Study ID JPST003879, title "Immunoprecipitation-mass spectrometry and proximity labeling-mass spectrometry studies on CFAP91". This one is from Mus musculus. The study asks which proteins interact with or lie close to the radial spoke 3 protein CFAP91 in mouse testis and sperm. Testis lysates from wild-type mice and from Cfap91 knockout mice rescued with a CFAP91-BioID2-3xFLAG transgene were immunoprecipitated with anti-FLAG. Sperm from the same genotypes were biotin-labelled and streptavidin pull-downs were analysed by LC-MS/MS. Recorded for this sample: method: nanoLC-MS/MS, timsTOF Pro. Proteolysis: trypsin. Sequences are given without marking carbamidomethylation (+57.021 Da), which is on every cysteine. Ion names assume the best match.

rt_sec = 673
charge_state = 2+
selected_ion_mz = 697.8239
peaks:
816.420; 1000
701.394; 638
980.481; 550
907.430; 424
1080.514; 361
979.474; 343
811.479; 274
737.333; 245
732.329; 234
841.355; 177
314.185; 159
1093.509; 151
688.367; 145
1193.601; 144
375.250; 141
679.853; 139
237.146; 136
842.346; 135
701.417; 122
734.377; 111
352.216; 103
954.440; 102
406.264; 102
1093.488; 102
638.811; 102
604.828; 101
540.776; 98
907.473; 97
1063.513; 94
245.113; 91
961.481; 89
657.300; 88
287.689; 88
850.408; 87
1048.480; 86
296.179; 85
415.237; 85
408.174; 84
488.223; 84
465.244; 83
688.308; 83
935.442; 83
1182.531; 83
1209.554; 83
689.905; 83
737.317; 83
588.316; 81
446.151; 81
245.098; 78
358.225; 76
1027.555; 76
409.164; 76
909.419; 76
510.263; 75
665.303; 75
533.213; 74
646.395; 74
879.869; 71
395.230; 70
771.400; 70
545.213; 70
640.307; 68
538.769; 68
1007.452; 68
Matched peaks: {"850.408": "y7", "907.430": "y8", "1093.509": "y9", "640.307": "y11^2"}
Possible peptides:
1. DSVWGLSCDTVR, probability 0.90
Mods: only the fixed ones; Molecular formula: C58H91N17O21S; Monoisotopic mass: 1393.6296 Da; Mass error: +2.6 ppm; Explained intensity: 8%; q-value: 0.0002; Taxon: Mus musculus